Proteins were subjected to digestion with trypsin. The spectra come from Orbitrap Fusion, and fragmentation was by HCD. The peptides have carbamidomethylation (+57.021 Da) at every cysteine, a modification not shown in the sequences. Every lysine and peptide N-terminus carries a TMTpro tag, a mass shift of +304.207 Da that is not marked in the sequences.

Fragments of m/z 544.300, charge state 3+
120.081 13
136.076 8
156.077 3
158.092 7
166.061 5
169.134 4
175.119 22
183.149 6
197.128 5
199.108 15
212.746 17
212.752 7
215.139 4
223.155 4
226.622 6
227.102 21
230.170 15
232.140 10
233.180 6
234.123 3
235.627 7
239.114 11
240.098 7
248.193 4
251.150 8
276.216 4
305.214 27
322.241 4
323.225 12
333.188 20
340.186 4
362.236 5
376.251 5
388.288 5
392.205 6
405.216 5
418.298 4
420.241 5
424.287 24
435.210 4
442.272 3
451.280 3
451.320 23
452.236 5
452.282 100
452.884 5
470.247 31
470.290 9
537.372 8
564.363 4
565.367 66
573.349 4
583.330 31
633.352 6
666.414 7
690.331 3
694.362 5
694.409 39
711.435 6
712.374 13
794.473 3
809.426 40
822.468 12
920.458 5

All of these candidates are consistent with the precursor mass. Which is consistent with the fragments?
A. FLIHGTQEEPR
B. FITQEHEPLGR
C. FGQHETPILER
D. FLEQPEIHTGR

Option: D; peptide: FLEQPEIHTGR.

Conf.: firm, 99%
What each peak is: 175.119: y1; 232.140: y2; 333.188: y3; 470.247: y4; 235.627: y4(2+); 583.330: y5; 712.374: y6; 809.426: y7; 405.216: y7(2+); 452.282: b1; 565.367: b2; 694.409: b3; 822.468: b4; 158.092: y1-NH3; 452.236: y4-H2O; 226.622: y4-H2O(2+); 694.362: y6-H2O; 920.458: y8-NH3; 424.287: a1; 537.372: a2; 666.414: a3; 794.473: a4; 199.108: PE-CO internal; 223.155: IH-CO internal; 227.102: PE internal; 239.114: HT internal; 251.150: IH internal; 340.186: PEI internal; 120.081: imm F; 305.214: cleaved tag